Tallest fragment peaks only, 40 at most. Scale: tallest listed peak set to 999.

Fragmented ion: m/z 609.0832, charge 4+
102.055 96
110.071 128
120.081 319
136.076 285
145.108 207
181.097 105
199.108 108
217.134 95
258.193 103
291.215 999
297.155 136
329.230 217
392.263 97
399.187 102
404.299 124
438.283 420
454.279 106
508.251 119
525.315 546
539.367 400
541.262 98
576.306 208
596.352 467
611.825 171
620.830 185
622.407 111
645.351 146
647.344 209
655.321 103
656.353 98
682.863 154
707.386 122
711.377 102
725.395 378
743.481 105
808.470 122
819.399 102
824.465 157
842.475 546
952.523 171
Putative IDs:
* [iTRAQ4plex]-LAPITSDPTEAAAVGAVEASFK[iTRAQ4plex] | very high
PTMs: an iTRAQ 4-plex tag on the N-terminus and an iTRAQ 4-plex tag on K22
Formula: C103[13C]6H177N25[15N]2O35
Mass error: -0.2 ppm
Cleavages seen: 11 of 21
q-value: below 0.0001
Source protein: Pyruvate kinase PKM (Pkm, P52480)
Residues: 401-422
Taxon: Mus musculus
Precursor neutral mass: 2432.304 Da
Order not fixed by the main ion series: P3-I4, T5-D7, P8-V14, G15-A16
Ion assignments: y(1) (291.215), y(3) (525.315), b(7) (842.475), y(4) (596.352), y(2) (438.283), b(4) (539.367), y(5) (725.395), Imm-F (120.081), b(2) (329.230), whole tag (145.108), y(8) (952.523), y(6) (824.465), y(5)-18 (707.386), b(5)-18 (622.407), int(PT) (199.108), int(PT-18) (181.097), b(1) (258.193), int(PTEA) (399.187), int(PTEAAA) (541.262), Imm-E (102.055)

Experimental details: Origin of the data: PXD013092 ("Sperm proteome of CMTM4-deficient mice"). The biological source of the sample is Mus musculus. Sample details: material: sperm; itraq mix: Cmtm4 knockout and wild type. enzyme=trypsin. Acquired on Q Exactive.